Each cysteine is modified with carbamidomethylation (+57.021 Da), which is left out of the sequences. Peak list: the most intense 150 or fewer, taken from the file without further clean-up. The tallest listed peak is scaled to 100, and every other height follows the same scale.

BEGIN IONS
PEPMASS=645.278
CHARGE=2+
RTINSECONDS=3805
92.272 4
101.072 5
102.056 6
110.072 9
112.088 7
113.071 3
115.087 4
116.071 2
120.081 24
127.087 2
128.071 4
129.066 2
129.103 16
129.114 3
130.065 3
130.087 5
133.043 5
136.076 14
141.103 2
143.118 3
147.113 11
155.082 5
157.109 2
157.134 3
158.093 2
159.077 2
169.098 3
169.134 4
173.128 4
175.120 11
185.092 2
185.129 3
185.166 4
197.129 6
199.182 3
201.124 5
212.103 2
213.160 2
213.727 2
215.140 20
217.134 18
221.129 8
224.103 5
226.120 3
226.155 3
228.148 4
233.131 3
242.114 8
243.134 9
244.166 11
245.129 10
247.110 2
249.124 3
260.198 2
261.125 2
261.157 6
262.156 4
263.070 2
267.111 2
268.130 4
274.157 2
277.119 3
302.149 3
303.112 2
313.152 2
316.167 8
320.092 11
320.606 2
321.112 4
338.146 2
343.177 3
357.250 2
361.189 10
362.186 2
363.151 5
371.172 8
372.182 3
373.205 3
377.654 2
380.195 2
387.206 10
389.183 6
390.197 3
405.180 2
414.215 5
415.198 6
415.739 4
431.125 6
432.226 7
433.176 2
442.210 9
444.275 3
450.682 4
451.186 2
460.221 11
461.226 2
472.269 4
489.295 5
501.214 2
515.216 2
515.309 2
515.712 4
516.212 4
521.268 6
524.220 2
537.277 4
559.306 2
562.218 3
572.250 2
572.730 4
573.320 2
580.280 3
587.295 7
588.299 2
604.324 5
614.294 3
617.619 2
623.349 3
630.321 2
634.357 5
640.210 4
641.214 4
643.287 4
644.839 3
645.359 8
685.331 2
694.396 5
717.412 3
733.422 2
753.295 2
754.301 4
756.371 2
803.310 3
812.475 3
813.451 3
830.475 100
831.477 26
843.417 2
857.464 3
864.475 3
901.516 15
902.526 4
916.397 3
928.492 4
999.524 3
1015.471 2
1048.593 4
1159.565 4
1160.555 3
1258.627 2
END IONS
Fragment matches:
E immonium 102.056
R-17 immonium 112.088
F immonium 120.081
y1-18 129.103
a1 129.114
y1-17 130.087
y1 147.113
b2 228.148
y2 261.157
b5(2+) 320.606
y3-18 372.182
y3 390.197
a4 444.275
b7(2+) 450.682
b7(2+) M+1 451.186
b4 472.269
b8(2+) 515.216
y4 537.277
b5 640.210
b6 753.295
Sequence: RAPFDLFENK plus an iron(III) ion in place of three protons (+52.911 Da), site not determined (confidence 0.40)
Neutral mass: 1288.541 Da

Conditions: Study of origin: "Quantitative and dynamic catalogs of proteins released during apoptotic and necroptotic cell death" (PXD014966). The sample was taken from Homo sapiens. Proteins were subjected to digestion with trypsin. How were the ions fragmented? By HCD.